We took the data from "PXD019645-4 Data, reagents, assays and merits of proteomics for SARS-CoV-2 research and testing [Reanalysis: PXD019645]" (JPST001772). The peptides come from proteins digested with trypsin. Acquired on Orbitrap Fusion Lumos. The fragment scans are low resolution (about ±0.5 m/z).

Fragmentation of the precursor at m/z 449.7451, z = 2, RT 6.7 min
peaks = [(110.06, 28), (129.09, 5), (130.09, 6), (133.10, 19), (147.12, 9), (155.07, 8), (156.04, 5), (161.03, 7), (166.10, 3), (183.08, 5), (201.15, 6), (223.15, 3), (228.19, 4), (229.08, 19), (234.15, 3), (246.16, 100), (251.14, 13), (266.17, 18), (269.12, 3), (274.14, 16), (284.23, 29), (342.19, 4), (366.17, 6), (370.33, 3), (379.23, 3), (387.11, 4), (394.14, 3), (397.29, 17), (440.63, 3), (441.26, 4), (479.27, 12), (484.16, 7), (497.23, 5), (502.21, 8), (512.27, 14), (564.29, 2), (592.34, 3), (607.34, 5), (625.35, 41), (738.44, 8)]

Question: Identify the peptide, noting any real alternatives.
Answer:
#1 C(cam)LLDIHK, probability 0.99

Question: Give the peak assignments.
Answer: 110.06 (Imm-H); 129.09 (y1-H2O); 130.09 (y1-NH3); 133.10 (a1); 147.12 (y1); 246.16 (a2); 266.17 (y2-H2O); 274.14 (b2); 284.23 (y2); 379.23 (y3-H2O); 387.11 (b3); 397.29 (y3); 484.16 (b4-H2O); 502.21 (b4); 512.27 (y4); 607.34 (y5-H2O); 625.35 (y5); 738.44 (y6)